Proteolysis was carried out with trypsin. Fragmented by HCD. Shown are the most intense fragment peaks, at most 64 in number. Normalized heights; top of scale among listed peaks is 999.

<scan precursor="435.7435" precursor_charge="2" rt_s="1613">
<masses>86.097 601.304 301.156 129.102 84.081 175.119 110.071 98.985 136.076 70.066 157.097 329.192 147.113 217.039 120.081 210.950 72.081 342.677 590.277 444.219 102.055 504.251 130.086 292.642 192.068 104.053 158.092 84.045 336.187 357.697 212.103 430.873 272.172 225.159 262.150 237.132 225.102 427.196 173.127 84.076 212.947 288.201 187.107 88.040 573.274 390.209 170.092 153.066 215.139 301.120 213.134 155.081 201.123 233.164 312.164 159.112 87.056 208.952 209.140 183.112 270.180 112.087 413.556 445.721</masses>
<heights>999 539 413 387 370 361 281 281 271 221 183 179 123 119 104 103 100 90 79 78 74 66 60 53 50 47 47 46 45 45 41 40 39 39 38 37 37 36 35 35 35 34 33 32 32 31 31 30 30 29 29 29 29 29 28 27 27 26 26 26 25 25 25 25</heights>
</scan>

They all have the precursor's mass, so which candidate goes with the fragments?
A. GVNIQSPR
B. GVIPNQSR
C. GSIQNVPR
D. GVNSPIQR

B (GVIPNQSR).

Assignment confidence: very high
What each peak is: P immonium 70.066; V immonium 72.081; Q-NH3 immonium 84.045; L/I immonium 86.097; N immonium 87.056; R-NH3 immonium 112.087; a2 129.102; b2 157.097; y1-NH3 158.092; y1 175.119; internal PN 212.103; y2 262.150; b3 270.180; y5-NH3++ 292.642; y5++ 301.156; y6++ 357.697; y3 390.209; internal PNQS 427.196; y4 504.251; y5 601.304